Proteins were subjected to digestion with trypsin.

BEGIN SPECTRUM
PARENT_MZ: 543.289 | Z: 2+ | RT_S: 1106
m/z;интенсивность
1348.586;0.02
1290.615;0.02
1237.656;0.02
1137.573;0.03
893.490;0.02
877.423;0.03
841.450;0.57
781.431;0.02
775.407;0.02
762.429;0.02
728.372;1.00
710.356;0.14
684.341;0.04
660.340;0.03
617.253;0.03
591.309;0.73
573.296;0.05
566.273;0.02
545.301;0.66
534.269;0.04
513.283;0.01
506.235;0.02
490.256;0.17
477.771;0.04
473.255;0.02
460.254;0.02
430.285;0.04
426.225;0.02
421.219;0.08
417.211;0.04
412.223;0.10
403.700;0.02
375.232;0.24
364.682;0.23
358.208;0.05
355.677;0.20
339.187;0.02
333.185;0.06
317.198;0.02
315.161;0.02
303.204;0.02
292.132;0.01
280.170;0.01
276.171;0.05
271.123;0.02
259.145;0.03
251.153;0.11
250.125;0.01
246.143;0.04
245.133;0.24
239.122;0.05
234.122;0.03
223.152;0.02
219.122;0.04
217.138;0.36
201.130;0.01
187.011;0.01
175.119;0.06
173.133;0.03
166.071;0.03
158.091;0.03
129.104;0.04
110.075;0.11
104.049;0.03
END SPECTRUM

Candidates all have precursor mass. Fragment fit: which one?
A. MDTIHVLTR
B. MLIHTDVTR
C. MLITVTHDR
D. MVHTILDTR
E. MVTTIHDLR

B, that is, MLIHTDVTR. Matched ions (b and y): 3 for A, 10 for B, 6 for C, 3 for D and 2 for E.

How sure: very high
Interpreted peaks: 158.091 = y1-NH3+, 175.119 = y1+, 217.138 = a2+, 245.133 = b2+, 259.145 = y2-NH3+, 276.171 = y2+, 355.677 = y6-H2O++, 358.208 = y3-NH3+, 364.682 = y6++, 375.232 = y3+, 412.223 = y7-H2O++, 477.771 = y8++, 490.256 = y4+, 573.296 = y5-H2O+, 591.309 = y5+, 710.356 = y6-H2O+, 728.372 = y6+, 841.450 = y7+